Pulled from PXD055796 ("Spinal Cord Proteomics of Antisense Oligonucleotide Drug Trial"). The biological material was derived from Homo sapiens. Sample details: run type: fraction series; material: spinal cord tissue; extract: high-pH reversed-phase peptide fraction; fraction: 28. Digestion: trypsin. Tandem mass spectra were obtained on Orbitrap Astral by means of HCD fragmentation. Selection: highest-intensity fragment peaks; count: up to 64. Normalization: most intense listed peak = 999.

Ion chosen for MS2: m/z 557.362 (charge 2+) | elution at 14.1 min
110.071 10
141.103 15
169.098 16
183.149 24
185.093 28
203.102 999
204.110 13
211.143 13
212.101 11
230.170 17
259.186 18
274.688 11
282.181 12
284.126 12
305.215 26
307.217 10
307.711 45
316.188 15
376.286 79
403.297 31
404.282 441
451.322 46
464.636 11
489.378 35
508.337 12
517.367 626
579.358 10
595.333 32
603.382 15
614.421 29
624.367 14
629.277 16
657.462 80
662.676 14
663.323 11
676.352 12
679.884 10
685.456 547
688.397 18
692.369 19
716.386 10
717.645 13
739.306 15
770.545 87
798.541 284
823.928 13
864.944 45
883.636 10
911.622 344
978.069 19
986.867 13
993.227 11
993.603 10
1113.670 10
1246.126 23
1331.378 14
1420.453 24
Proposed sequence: [TMTpro]-VLPALLPS
Match probability: 99%
PTMs: a TMTpro tag on the N-terminus
Backbone bonds with an ion: 6 of 7
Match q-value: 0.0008
Protein: Fumarylacetoacetase (FAH, P16930)
Organism: Homo sapiens
Order taken from the database: P7-S8
What each peak is:
203.102	y2+
517.367	b2+
685.456	b4+
404.282	b1+
911.622	b6+
798.541	b5+
770.545	a5+
657.462	a4+
376.286	a1+
489.378	a2+
614.421	b3+
185.093	y2-H2O+
305.215	cleaved tag
183.149	LP-CO internal
169.098	PA internal
316.188	y3+
141.103	PA-CO internal
211.143	LP internal
282.181	LPA internal
579.358	y6-H2O+
883.636	a6+